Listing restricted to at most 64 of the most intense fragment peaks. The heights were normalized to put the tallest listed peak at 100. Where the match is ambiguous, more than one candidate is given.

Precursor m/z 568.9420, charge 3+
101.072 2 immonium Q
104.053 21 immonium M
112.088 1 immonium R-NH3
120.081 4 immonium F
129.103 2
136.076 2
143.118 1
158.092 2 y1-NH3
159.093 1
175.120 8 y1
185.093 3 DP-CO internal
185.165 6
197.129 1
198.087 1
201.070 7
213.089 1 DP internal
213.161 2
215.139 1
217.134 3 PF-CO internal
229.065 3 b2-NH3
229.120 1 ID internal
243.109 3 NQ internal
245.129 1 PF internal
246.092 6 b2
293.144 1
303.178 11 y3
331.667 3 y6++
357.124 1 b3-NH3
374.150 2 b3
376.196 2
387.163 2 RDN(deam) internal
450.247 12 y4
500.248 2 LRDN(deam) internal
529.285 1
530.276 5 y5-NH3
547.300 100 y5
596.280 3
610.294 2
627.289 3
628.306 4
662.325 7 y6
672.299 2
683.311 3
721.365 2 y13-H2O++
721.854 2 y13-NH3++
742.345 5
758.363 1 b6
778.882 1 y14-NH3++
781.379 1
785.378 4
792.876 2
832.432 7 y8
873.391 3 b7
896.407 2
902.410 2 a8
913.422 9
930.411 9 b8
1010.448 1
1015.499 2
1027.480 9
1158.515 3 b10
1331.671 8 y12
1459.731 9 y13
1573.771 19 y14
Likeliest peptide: MNQLRDN(deam)GIDPFGAR
ID confidence: very high, 98%
Calculated mass: 1703.8050 Da; Mass error: -0.5 ppm; Share of listed intensity explained: 77%; From protein: Lysine--tRNA ligase (lysS, P37477); Species: Bacillus subtilis; Neutral mass: 1703.804 Da

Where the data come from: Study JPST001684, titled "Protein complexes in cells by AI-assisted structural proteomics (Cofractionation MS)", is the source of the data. The analysed material came from Bacillus subtilis subsp. subtilis str. 168. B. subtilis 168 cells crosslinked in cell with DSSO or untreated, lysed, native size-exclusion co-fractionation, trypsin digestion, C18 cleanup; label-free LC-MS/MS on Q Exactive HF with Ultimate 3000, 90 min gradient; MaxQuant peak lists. The sample: strain: 168. The digestion used trypsin.